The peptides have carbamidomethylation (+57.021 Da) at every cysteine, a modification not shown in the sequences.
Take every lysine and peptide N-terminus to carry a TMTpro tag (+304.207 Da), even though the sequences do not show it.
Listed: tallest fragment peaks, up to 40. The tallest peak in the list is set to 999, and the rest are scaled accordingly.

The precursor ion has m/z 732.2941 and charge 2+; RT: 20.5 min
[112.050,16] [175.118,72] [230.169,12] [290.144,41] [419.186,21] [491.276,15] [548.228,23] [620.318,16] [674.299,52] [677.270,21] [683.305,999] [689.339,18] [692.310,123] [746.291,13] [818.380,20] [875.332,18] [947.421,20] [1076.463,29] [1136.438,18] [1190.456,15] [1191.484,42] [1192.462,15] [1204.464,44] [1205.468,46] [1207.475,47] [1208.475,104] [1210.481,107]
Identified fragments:
m/z 175.118: y1
m/z 290.144: y2
m/z 419.186: y3
m/z 491.276: b2
m/z 548.228: y4
m/z 620.318: b3
m/z 677.270: y5
m/z 683.305: precursor-H3PO4++
m/z 689.339: b4-H3PO4
m/z 746.291: y6-H3PO4
m/z 818.380: b5-H3PO4
m/z 875.332: y7-H3PO4
m/z 947.421: b6-H3PO4
m/z 1076.463: b7-H3PO4
m/z 1191.484: b8-H3PO4
Best candidate: GEES[+79.9663]EEEDR (0.99)
Modified residues: phosphorylation on S4 | Explained intensity: 70% | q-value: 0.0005 | Measured neutral mass: 1462.574 Da

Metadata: Experimental condition: fraction: 1. Proteolytic enzyme: trypsin. Ion dissociation was performed by HCD.